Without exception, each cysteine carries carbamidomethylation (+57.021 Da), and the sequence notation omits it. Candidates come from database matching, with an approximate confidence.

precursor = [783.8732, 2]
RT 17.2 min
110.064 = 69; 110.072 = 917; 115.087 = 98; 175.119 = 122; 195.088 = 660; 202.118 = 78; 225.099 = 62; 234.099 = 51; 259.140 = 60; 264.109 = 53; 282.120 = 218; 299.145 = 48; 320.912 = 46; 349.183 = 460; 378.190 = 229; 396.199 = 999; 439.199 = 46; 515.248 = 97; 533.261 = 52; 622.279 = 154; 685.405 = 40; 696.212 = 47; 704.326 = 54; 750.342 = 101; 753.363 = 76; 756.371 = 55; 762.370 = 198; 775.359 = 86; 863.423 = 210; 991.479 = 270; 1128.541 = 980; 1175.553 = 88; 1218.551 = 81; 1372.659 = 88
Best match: HGSR(cit)HQLQSADSSR
Est. probability: 0.90
Formula: C61H99N25O24
Calculated monoisotopic mass: 1565.7295 Da
Precursor mass error: +1.5 ppm
Intensity explained: 63%
Bond coverage: 9 of 13
Source protein: Filaggrin (FLG, P20930)
Protein positions: 708-721
Interpreted peaks:
110.064 = 69 <?>; 110.072 = 917 <imm(H)>; 115.087 = 98 <?>; 175.119 = 122 <y1>; 195.088 = 660 <b2>; 202.118 = 78 <?>; 225.099 = 62 <?>; 234.099 = 51 <?>; 259.140 = 60 <?>; 264.109 = 53 <b3-H2O>; 282.120 = 218 <b3>; 299.145 = 48 <?>; 320.912 = 46 <?>; 349.183 = 460 <y3>; 378.190 = 229 <?>; 396.199 = 999 <?>; 439.199 = 46 <?>; 515.248 = 97 <?>; 533.261 = 52 <?>; 622.279 = 154 <y6>; 685.405 = 40 <?>; 696.212 = 47 <?>; 704.326 = 54 <b6>; 750.342 = 101 <y7>; 753.363 = 76 <?>; 756.371 = 55 <?>; 762.370 = 198 <?>; 775.359 = 86 <parent-NH3 2+>; 863.423 = 210 <y8>; 991.479 = 270 <y9>; 1128.541 = 980 <y10>; 1175.553 = 88 <?>; 1218.551 = 81 <?>; 1372.659 = 88 <y12>

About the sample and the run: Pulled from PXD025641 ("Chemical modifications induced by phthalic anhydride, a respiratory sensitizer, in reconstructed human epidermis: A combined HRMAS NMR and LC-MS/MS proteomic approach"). The sample was prepared from Homo sapiens. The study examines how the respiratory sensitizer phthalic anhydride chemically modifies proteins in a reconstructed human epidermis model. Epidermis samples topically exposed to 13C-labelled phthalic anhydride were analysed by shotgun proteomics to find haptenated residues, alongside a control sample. Experimental condition: material: reconstructed human epidermis; treatment: phthalic anhydride (13C). Digestion of the proteins employed trypsin. Instrument: Q Exactive HF.